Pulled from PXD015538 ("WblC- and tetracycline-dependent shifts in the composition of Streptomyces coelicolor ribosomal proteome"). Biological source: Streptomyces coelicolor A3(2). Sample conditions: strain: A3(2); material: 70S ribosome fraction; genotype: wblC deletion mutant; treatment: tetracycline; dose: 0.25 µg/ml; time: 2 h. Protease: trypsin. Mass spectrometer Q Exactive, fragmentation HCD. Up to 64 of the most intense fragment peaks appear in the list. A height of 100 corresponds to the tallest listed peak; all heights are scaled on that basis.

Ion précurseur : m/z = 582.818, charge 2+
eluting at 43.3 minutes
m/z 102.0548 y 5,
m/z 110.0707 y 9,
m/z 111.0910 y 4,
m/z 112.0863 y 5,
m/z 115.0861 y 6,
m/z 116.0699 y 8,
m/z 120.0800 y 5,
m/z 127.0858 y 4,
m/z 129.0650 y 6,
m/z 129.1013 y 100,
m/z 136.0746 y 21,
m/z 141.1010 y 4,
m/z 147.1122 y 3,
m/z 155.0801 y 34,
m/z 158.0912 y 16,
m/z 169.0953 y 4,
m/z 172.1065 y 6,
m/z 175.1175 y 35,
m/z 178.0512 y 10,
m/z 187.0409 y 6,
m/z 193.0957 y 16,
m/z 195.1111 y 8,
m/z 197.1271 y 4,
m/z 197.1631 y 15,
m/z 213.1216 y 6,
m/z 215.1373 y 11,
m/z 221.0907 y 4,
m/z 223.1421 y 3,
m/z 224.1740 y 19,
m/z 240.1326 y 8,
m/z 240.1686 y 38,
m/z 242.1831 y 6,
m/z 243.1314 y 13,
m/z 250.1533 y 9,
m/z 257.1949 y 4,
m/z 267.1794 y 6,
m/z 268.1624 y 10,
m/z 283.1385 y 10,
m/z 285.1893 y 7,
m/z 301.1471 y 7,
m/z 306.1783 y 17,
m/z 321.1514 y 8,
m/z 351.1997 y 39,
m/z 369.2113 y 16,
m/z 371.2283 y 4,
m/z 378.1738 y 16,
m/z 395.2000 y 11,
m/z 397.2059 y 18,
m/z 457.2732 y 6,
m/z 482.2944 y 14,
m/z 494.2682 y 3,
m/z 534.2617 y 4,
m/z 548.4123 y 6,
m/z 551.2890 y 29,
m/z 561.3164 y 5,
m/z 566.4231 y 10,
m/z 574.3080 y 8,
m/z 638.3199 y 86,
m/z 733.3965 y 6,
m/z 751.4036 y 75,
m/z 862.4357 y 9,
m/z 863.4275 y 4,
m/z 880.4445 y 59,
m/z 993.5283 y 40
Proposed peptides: {"[Carbamyl]-KLEISGVGYR": "high, 90%"}
PTMs: carbamylation on the N-terminus
Molecular formula: C51H85N15O16
Calculated monoisotopic mass: 1163.6299 Da
Intensity explained: 55%
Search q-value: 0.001
Protein match: Large ribosomal subunit protein uL6 (rplF, P46786)
Measured neutral mass: 1163.621 Da
Order taken from the database: G8-Y9
Explained peaks: 102.0548 -> imm(E), 112.0863 -> imm(R-NH3), 136.0746 -> imm(Y), 158.0912 -> y1-NH3, 172.1065 -> b1, 175.1175 -> y1, 193.0957 -> internal GY-CO, 215.1373 -> internal LE-CO, 221.0907 -> internal GY, 243.1314 -> internal LE, 257.1949 -> a2, 267.1794 -> b2-H2O, 268.1624 -> b2-NH3, 285.1893 -> b2, 301.1471 -> internal SGVG, 321.1514 -> y2-NH3, 378.1738 -> y3-NH3, 395.2000 -> y3, 397.2059 -> b3-NH3, 494.2682 -> y4, 534.2617 -> y5-NH3, 551.2890 -> y5, 574.3080 -> prec-NH3(2+), 638.3199 -> y6, 733.3965 -> y7-H2O, 751.4036 -> y7, 862.4357 -> y8-H2O, 880.4445 -> y8, 993.5283 -> y9